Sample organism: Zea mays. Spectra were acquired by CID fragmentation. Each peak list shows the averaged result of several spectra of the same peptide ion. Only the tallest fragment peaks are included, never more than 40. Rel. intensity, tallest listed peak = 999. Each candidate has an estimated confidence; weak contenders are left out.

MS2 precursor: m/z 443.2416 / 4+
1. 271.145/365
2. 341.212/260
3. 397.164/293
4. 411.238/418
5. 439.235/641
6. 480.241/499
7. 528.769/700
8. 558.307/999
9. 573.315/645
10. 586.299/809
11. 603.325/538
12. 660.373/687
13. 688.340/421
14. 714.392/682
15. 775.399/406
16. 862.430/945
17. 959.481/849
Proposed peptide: RNPAFKPPSDYRPPK [0.99]
Calculated mass: 1768.9373 Da; Intensity explained: 84%; Bonds covered: 9 of 14
Peak labels: 271.15 is b2 | 341.21 is y3 | 397.16 is PPSD internal | 411.24 is a4 | 439.24 is b4 | 480.24 is y8++ | 528.77 is y9++ | 558.31 is a5 | 586.30 is b5 | 660.37 is y5 | 714.39 is b6 | 775.40 is y6 | 862.43 is y7 | 959.48 is y8